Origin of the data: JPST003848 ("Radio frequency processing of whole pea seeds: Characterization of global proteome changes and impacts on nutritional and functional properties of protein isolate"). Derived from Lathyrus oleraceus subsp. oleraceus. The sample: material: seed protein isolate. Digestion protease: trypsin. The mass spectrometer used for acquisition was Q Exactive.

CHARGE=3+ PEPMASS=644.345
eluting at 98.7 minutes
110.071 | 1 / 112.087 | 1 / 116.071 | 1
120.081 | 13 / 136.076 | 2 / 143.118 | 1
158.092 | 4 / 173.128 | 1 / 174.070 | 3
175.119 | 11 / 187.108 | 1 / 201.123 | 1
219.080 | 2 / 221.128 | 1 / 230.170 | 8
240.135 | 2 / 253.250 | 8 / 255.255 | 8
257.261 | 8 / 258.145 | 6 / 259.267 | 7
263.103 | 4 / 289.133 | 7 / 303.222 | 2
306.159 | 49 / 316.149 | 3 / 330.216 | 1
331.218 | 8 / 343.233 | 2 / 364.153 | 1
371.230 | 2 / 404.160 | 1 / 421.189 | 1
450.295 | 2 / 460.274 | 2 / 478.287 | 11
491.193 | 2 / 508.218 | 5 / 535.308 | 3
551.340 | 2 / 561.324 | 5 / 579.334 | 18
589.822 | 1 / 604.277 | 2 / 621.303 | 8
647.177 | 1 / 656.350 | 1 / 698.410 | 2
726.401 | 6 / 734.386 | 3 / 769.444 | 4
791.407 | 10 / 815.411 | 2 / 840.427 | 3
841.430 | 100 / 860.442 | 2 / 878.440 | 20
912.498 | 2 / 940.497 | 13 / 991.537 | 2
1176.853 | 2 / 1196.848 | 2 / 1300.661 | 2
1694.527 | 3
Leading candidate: [+229.1629]-TFTFDVISGILSDMR (99%)
PTMs: a TMT 6/10/11-plex tag on the N-terminus
Elemental formula: C84[13C]4H140N19[15N]O26S
Explained intensity: 82%
Cleavages seen: 14 of 14
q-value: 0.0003
Taxon: Pisum sativum
Order not shown by the fragments: none
Peak labels:
112.087: imm(R-NH3)
120.081: imm(F)
158.092: y1-NH3
173.128: int(IS-CO)
175.119: y1
201.123: int(IS)
230.170: tag ion
240.135: int(ISG-H2O)
258.145: int(ISG)
263.103: int(FD)
289.133: y2-NH3
303.222: a1
306.159: y2
316.149: int(LSD)
331.218: b1
364.153: int(TFD)
371.230: int(ISGI)
404.160: y3-NH3
421.189: y3
450.295: a2
460.274: b2-H2O
478.287: b2
491.193: y4-NH3
508.218: y4
551.340: a3
561.324: b3-H2O
579.334: b3
604.277: y5-NH3
621.303: y5
698.410: a4
726.401: b4
734.386: y6
791.407: y7
841.430: b5
878.440: y8
912.498: a6
940.497: b6